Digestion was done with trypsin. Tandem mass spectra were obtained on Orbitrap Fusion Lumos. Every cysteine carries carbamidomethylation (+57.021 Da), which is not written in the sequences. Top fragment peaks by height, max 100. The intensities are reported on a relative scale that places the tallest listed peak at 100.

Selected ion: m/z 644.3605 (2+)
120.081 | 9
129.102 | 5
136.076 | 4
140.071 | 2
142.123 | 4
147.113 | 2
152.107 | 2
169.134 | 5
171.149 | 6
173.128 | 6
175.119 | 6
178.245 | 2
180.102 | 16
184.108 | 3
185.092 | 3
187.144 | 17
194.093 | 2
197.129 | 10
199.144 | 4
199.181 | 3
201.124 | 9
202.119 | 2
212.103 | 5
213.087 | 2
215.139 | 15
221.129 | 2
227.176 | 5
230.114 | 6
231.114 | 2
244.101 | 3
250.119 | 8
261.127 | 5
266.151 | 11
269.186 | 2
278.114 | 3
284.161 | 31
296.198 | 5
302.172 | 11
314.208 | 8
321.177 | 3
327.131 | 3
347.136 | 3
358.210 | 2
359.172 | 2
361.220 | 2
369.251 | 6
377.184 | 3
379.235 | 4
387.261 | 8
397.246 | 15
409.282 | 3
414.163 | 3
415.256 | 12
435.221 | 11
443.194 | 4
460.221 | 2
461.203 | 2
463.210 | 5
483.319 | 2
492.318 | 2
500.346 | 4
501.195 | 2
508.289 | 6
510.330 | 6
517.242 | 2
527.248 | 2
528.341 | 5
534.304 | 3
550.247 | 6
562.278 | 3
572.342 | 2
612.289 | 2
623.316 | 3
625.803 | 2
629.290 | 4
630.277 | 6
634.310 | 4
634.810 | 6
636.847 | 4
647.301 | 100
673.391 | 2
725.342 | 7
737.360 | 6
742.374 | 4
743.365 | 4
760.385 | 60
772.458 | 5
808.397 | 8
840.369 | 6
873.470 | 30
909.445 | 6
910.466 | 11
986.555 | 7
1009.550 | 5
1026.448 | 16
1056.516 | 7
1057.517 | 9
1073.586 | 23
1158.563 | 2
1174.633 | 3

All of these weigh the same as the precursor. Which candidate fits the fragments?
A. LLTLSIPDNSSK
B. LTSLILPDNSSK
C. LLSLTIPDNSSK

LTSLILPDNSSK, option B. Ion matches (b and y): 9 for A, 14 for B and 10 for C.

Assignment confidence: high, 99%
Fragment annotation:
  147.11 y1+
  321.18 y3+
  435.22 y4+
  550.25 y5+
  647.30 y6+
  760.39 y7+
  873.47 y8+
  986.56 y9+
  1073.59 y10+
  1174.63 y11+
  215.14 b2+
  302.17 b3+
  415.26 b4+
  528.34 b5+
  129.10 y1-H2O+
  629.29 y6-H2O+
  630.28 y6-NH3+
  742.37 y7-H2O+
  743.37 y7-NH3+
  197.13 b2-H2O+
  284.16 b3-H2O+
  397.25 b4-H2O+
  510.33 b5-H2O+
  187.14 a2+
  387.26 a4+
  500.35 a5+
  173.13 internal SL-CO
  185.09 internal PD-CO
  199.18 internal LI-CO
  201.12 internal SL
  213.09 internal PD
  227.18 internal LI
  296.20 internal SLI-H2O
  314.21 internal SLI
  327.13 internal PDN
  414.16 internal PDNS
  501.20 internal PDNSS